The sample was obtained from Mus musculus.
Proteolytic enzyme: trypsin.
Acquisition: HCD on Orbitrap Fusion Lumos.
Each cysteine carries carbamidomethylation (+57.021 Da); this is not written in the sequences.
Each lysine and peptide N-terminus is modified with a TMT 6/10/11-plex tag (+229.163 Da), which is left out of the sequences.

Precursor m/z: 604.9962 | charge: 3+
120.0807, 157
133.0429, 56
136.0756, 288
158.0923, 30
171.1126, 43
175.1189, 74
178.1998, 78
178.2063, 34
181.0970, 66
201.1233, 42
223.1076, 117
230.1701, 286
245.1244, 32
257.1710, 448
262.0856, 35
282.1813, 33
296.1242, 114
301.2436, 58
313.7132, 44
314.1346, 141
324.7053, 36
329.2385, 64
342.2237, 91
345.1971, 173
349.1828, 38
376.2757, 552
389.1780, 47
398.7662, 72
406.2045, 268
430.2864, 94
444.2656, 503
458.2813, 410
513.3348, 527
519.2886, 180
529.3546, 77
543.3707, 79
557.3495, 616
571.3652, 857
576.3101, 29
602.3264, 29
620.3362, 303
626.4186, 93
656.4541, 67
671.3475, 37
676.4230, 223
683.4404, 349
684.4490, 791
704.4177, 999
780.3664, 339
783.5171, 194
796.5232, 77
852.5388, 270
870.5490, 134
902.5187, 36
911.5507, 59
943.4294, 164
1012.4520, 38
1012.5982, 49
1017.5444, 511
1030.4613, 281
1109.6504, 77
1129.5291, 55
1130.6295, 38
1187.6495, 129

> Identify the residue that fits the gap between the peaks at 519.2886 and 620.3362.
Between the peaks lies a gap of 101.0476, matching threonine (T), for which the residue mass is 101.0477.

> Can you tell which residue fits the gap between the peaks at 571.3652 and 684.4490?
It works out to 113.0838, which fits leucine or isoleucine (L/I) (residue mass 113.0841).

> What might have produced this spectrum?
DIILVSYCTLGSSR - confident, 99%

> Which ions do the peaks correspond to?
175.1189: y_1, 349.1828: y_3, 406.2045: y_4, 519.2886: y_5, 620.3362: y_6, 780.3664: y_7, 943.4294: y_8, 1030.4613: y_9, 1129.5291: y_10, 345.1971: b_1, 458.2813: b_2, 571.3652: b_3, 684.4490: b_4, 783.5171: b_5, 870.5490: b_6, 158.0923: y_1-NH3, 245.1244: y_2-NH3, 389.1780: y_4-NH3, 602.3264: y_6-H2O, 1012.4520: y_9-H2O, 852.5388: b_6-H2O, 430.2864: a_2, 543.3707: a_3, 656.4541: a_4, 171.1126: internal-LG, 262.0856: internal-CT, 133.0429: imm(C(cam)), 136.0756: imm(Y), 230.1701: whole tag
Probable second peptide in the scan: VDLFPTDIGLHK (3+), giving 376.2757: y_1, 444.2656: b_2, 513.3348: y_2, 557.3495: b_3, 626.4186: y_3, 683.4404: y_4, 704.4177: b_4, 796.5232: y_5, 902.5187: b_6, 911.5507: y_6, 1012.5982: y_7, 1017.5444: b_7, 1109.6504: y_8, 1130.6295: b_8, 1187.6495: b_9